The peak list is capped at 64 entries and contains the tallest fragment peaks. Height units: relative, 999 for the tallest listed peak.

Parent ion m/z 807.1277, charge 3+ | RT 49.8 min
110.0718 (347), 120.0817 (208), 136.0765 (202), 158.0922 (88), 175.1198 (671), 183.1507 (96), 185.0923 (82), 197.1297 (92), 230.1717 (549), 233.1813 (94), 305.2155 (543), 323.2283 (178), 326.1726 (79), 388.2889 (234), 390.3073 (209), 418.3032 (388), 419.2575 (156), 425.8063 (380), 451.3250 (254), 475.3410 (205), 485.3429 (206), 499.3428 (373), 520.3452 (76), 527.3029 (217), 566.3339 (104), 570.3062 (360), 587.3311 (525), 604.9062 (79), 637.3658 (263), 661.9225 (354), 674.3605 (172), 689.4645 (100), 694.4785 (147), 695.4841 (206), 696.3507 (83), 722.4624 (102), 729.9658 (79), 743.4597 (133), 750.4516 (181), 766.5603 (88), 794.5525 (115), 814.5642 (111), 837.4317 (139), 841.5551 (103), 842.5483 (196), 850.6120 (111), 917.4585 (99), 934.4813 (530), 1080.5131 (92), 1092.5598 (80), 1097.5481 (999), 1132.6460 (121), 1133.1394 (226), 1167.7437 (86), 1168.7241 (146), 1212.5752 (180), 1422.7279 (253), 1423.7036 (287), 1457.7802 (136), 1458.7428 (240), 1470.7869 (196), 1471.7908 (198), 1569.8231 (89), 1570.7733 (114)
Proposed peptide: [+304.2071]-LK[+304.2071]FPIDYPYSPPAFR
Reliability: 99%
PTMs: a TMTpro tag on the N-terminus and a TMTpro tag on K2
Elemental formula: C106[13C]14H177N21[15N]4O27
Calculated monoisotopic mass: 2418.3597 Da
Matched intensity: 52%
Bonds covered: 10 of 14
Protein's organism: Mus musculus
Peak labels:
110.0718 347 n/a
120.0817 208 Imm-F
136.0765 202 Imm-Y
158.0922 88 y1-NH3
175.1198 671 y1
183.1507 96 n/a
185.0923 82 int SP
197.1297 92 n/a
230.1717 549 n/a
233.1813 94 n/a
305.2155 543 tag ion
323.2283 178 n/a
326.1726 79 int PID
388.2889 234 n/a
390.3073 209 a1
418.3032 388 b1
419.2575 156 n/a
425.8063 380 b2(2+)
451.3250 254 n/a
475.3410 205 n/a
485.3429 206 n/a
499.3428 373 b3(2+)
520.3452 76 n/a
527.3029 217 n/a
566.3339 104 n/a
570.3062 360 y5-NH3
587.3311 525 y5
604.9062 79 n/a
637.3658 263 n/a
661.9225 354 b6(2+)
674.3605 172 y6
689.4645 100 n/a
694.4785 147 n/a
695.4841 206 n/a
696.3507 83 n/a
722.4624 102 n/a
729.9658 79 n/a
743.4597 133 b7(2+)
750.4516 181 n/a
766.5603 88 n/a
794.5525 115 n/a
814.5642 111 n/a
837.4317 139 y7
841.5551 103 n/a
842.5483 196 n/a
850.6120 111 b2
917.4585 99 y8-NH3
934.4813 530 y8
1080.5131 92 y9-NH3
1092.5598 80 n/a
1097.5481 999 y9
1132.6460 121 n/a
1133.1394 226 n/a
1167.7437 86 n/a
1168.7241 146 n/a
1212.5752 180 y10
1422.7279 253 y12
1423.7036 287 n/a
1457.7802 136 n/a
1458.7428 240 n/a
1470.7869 196 n/a
1471.7908 198 n/a
1569.8231 89 n/a
1570.7733 114 n/a

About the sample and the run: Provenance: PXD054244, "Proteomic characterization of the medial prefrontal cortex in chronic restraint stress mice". The sample originates from Mus musculus. The sample: material: medial prefrontal cortex. Digestion enzyme: trypsin. The mass spectrometer was Orbitrap Fusion Lumos.